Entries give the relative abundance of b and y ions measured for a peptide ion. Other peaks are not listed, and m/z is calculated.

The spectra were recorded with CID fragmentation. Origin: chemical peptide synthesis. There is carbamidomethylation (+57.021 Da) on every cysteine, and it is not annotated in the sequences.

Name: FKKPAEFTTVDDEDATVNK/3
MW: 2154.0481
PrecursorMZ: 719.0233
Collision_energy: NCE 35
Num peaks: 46
231.140 2 y4(2+)
251.163 1 b4(2+)
261.156 7 y2
266.658 1 y5(2+)
276.171 7 b2
324.172 1 y6(2+)
351.203 2 b6(2+)
360.224 7 y3
388.693 2 y7(2+)
404.266 4 b3
424.737 5 b7(2+)
446.206 2 y8(2+)
461.272 14 y4
475.261 12 b8(2+)
501.318 2 b4
525.785 13 b9(2+)
532.309 14 y5
553.254 8 y10(2+)
572.355 6 b5
575.319 53 b10(2+)
603.778 5 y11(2+)
632.832 30 b11(2+)
647.336 27 y6
701.398 80 b6
727.836 1 y13(2+)
754.867 19 b13(2+)
776.378 22 y7
792.357 5 y14(2+)
827.876 3 y15(2+)
848.466 31 b7
876.402 13 y16(2+)
891.405 29 y8
898.423 19 b16(2+)
940.450 23 y17(2+)
947.957 29 b17(2+)
949.514 13 b8
1004.979 31 b18(2+)
1006.432 100 y9
1050.562 5 b9
1105.501 22 y10
1149.630 3 b10
1206.548 11 y11
1264.657 1 b11
1307.596 2 y12
1454.665 1 y13
1623.754 1 b14

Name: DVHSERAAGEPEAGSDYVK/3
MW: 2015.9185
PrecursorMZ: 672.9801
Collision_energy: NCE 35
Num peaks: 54
215.103 1 b2
220.100 1 b4(2+)
246.181 3 y2
262.639 1 y4(2+)
306.155 1 y5(2+)
352.162 12 b3
362.672 2 b6(2+)
370.185 1 y7(2+)
398.191 5 b7(2+)
409.245 13 y3
433.709 11 b8(2+)
434.706 1 y8(2+)
439.194 3 b4
462.220 6 b9(2+)
483.232 100 y9(2+)
524.271 2 y4
526.741 48 b10(2+)
547.754 1 y10(2+)
568.236 4 b5
575.268 6 b11(2+)
576.264 3 y11(2+)
611.304 3 y5
639.789 12 b12(2+)
647.302 1 y13(2+)
668.325 2 y6
703.818 2 b14(2+)
724.337 1 b6
725.352 6 y14(2+)
739.362 30 y7
747.334 3 b15(2+)
789.873 8 y15(2+)
795.374 7 b7
804.848 19 b16(2+)
833.389 92 y16(2+)
866.411 6 b8
868.405 11 y8
886.380 13 b17(2+)
901.919 30 y17(2+)
923.433 4 b9
935.914 12 b18(2+)
951.453 1 y18(2+)
965.457 57 y9
1052.476 52 b10
1094.500 1 y10
1149.528 1 b11
1151.521 6 y11
1222.559 1 y12
1278.571 1 b12
1293.596 1 y13
1349.608 1 b13
1406.630 1 b14
1493.661 1 b15
1608.688 1 b16
1771.752 1 b17

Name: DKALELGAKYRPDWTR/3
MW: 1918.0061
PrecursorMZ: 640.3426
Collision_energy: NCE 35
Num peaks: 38
244.129 3 b2
276.167 1 y2
279.150 1 b5(2+)
289.140 1 y4(2+)
315.166 4 b3
337.666 1 y5(2+)
364.203 1 b7(2+)
428.250 4 b4
462.246 13 y3
497.249 2 y7(2+)
545.301 1 b10(2+)
557.293 3 b5
561.296 3 y8(2+)
577.273 1 y4
596.815 7 y9(2+)
623.351 6 b11(2+)
625.325 14 y10(2+)
670.377 3 b6
671.878 2 b12(2+)
674.326 3 y5
681.867 33 y11(2+)
727.398 1 b7
729.391 9 b13(2+)
746.389 24 y12(2+)
798.436 1 b8
802.931 65 y13(2+)
822.431 1 b14(2+)
830.427 1 y6
838.449 100 y14(2+)
872.954 2 b15(2+)
902.497 1 y15(2+)
926.531 1 b9
993.490 1 y7
1089.594 1 b10
1121.585 1 y8
1192.622 1 y9
1245.695 1 b11
1342.748 1 b12

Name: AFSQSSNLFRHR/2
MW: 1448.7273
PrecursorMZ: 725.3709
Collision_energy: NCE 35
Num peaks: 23
219.113 3 b2
306.145 4 b3
312.178 26 y2
434.203 4 b4
465.257 7 y7(2+)
468.279 5 y3
508.773 6 y8(2+)
521.235 4 b5
572.802 9 y9(2+)
608.267 17 b6
615.347 8 y4
616.318 23 y10(2+)
638.315 16 b11(2+)
728.431 1 y5
835.394 6 b8
842.474 5 y6
929.506 4 y7
982.463 5 b9
1016.538 4 y8
1138.564 53 b10
1144.597 2 y9
1231.629 3 y10
1275.623 100 b11

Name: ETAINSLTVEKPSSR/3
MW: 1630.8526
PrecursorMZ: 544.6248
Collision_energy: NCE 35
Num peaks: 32
175.095 1 y3(2+)
175.119 1 y1
223.622 1 y4(2+)
231.098 1 b2
262.151 1 y2
287.669 1 y5(2+)
302.135 1 b3
349.183 1 y3
352.190 1 y6(2+)
401.725 3 y7(2+)
415.219 1 b4
446.236 3 y4
452.248 6 y8(2+)
508.790 5 y9(2+)
529.262 1 b5
552.306 22 y10(2+)
574.331 1 y5
593.819 1 b11(2+)
609.328 100 y11(2+)
616.294 1 b6
642.346 1 b12(2+)
665.870 12 y12(2+)
685.862 1 b13(2+)
701.388 10 y13(2+)
703.373 1 y6
729.378 1 b7
751.912 1 y14(2+)
802.442 1 y7
830.425 1 b8
903.489 1 y8
1058.536 1 b10
1283.684 1 b12